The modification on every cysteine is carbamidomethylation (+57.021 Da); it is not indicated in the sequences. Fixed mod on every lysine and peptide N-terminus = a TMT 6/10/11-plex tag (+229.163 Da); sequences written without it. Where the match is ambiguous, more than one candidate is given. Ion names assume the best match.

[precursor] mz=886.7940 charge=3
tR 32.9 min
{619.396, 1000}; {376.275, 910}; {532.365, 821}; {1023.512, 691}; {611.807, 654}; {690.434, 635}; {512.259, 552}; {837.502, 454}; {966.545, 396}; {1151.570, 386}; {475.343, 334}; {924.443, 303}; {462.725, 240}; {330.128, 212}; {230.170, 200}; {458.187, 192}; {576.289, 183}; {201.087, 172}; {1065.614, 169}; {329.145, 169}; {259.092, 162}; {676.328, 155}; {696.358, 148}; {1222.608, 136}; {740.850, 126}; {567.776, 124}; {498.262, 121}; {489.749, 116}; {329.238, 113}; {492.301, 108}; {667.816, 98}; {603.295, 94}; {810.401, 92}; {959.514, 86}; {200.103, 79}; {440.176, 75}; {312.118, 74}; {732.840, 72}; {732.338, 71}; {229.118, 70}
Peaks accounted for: y1 +K 376.275; y2 +V 475.343; y3 +G 532.365; y4 +S 619.396; y5 +A 690.434; y6 +F 837.502; y7 +E 966.545; y8 +V 1065.614; b1 +V 329.238; b2 +Y 492.301; b4 +GM[Oxidation] 696.358; b5 +N 810.401; b6 +N 924.443; b7 +V 1023.512; b8 +Q 1151.570; b9 +A 1222.608; b7-CH4SO 959.514; internal QA 200.103; internal AE 201.087; internal VE 229.118; internal EE 259.092; internal AEE-H2O 312.118; internal QAE 329.145; internal AEE 330.128; internal QAEE 458.187; whole tag 230.170
Rank 1: VYGM[Oxidation]NNVQAEELVEFASGVK
Probability correct: 99%
Next best: none in contention
Error: -6.6 ppm; Matched intensity: 75%; Bonds covered: 16 of 19; Protein match: ATP synthase subunit alpha (CTHT_0073120, G0SHR7); Residues: 82-101; Taxon: Chaetomium thermophilum; Observed mass: 2657.360 Da

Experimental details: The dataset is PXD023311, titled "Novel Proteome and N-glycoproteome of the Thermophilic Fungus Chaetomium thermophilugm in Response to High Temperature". Sample from Thermochaetoides thermophila. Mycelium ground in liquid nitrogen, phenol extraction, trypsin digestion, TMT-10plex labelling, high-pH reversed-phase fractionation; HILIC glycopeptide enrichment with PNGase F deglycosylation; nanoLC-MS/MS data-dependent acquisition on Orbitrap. Sample details: strain: CGMCC 3.17990; material: mycelium; medium: CCM medium; time: 3 days growth; temperature: 30, 50 and 55 °C mixed in one TMT set; fraction: 4. Proteolysis was carried out with trypsin. Which instrument and fragmentation? Q Exactive Plus and HCD.